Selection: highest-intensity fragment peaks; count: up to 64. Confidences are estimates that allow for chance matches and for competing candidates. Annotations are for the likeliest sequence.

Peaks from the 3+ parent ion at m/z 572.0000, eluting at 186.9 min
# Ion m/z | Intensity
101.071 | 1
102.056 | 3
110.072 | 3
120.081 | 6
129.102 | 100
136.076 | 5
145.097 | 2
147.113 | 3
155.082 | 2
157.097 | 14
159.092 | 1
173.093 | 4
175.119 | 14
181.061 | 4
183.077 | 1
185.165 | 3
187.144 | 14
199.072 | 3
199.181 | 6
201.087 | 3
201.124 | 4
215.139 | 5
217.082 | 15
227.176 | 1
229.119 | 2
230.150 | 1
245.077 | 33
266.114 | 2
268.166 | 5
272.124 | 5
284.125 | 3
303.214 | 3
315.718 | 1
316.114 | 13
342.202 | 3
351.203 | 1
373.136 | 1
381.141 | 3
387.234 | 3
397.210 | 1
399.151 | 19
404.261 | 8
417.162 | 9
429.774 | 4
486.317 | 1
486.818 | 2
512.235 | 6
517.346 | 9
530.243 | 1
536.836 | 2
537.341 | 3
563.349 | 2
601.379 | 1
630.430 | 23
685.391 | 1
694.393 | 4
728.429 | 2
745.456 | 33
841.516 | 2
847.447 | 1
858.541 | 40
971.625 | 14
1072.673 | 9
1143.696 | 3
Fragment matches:
y1: 175.119
y2: 303.214
y3: 404.261
y4: 517.346
y5: 630.430
y5(2+): 315.718
y6: 745.456
y7: 858.541
y7(2+): 429.774
y8: 971.625
y8(2+): 486.317
y9: 1072.673
y9(2+): 536.836
y12(2+): 694.393
y3-17: 387.234
y6-17: 728.429
y7-17: 841.516
y10-18(2+): 563.349
y12-18(2+): 685.391
int. GVD: 272.124
int. DEA: 316.114
int. IID: 342.202
int. DEAT: 417.162
immonium E: 102.056
y9(2+)+i: 537.341
ID: [+42.0106]-KGVDEATIIDILTKR
Chance of being right: 0.90
Competing matches: -
Elemental formula: C75H132N20O25 | Calculated mass: 1712.9673 Da | Precursor mass error: +6.4 ppm | Bond coverage: 10 of 14 | Source protein: Annexin A1 (ANXA1, P04083) | Neutral mass: 1712.978 Da

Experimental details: Sample from Homo sapiens. Conditions of this sample: material: primary fibroblasts; treatment: untreated control; extract: cytoplasmic fraction; method: LC-MS/MS data-dependent, Q Exactive, label-free. Precursors were fragmented using HCD.